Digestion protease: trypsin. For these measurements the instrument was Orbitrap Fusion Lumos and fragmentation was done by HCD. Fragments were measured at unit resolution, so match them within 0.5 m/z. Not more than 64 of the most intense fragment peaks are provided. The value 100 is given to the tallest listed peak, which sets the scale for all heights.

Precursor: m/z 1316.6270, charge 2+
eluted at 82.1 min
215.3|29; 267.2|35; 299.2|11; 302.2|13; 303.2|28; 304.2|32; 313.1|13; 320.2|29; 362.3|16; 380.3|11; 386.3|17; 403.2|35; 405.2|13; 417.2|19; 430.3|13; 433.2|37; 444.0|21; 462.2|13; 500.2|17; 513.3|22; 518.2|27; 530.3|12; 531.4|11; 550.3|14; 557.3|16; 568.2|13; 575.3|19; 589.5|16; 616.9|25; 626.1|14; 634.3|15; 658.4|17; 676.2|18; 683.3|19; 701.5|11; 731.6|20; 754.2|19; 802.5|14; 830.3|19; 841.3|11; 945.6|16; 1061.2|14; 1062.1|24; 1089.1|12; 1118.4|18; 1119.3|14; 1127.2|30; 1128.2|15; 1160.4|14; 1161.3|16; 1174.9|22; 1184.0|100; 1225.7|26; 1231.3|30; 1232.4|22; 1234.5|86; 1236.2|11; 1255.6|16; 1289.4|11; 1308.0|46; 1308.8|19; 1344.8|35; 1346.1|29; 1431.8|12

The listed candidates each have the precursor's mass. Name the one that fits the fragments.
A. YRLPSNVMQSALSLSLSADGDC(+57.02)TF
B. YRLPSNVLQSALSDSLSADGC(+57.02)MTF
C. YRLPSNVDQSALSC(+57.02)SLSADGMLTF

Which one? C, YRLPSNVDQSALSC(+57.02)SLSADGMLTF.

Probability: 0.99
Fragment ions: y2 +TF 267.2, y3 +L 380.3, y5 +GM 568.2, y6 +D 683.3, y7 +A 754.2, y8 +S 841.3, b2 +YR 320.2, b3 +L 433.2, b4 +P 530.3, b6 +SN 731.6, b7 +V 830.3, b8 +D 945.6, b10 +QS 1160.4, b12 +AL 1344.8, b13 +S 1431.8, b22(2+) 1184.0, y5-18 550.3, b2-18 302.2, b2-17 303.2, b4-17 513.3, a3 405.2, a7 802.5, parent-18(2+) 1308.0